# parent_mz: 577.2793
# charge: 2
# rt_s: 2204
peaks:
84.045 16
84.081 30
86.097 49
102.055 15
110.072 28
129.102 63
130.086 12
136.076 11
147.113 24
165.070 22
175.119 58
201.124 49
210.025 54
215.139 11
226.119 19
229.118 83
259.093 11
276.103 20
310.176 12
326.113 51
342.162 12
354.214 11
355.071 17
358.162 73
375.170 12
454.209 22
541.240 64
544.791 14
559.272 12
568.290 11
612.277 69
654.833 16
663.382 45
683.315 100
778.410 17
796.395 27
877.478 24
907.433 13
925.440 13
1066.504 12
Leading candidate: VEEIAASKC(+47.98)R, good
Mods: trioxidation on C9 | Calculated monoisotopic mass: 1152.5445 Da | Intensity explained: 62% | Protein: Large ribosomal subunit protein eL20 (RPL18A, Q02543) | Taxon: Homo sapiens | Precursor neutral mass: 1152.544 Da
Peak annotations: 175.119 is y1 +R, 326.113 is y2 +C(+47.98), 454.209 is y3 +K, 541.240 is y4 +S, 612.277 is y5 +A, 683.315 is y6 +A, 342.162 is y6^2, 796.395 is y7 +I, 925.440 is y8 +E, 229.118 is b2 +VE, 358.162 is b3 +E, 907.433 is y8-H2O, 201.124 is a2, 259.093 is int EE, 84.045 is imm(E-H2O), 84.081 is imm(K-NH3), 86.097 is imm(L/I), 102.055 is imm(E)

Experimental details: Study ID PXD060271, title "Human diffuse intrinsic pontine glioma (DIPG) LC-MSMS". The sample originates from Homo sapiens. Digestion of the proteins employed trypsin. Spectra from Q Exactive HF, fragmentation method HCD.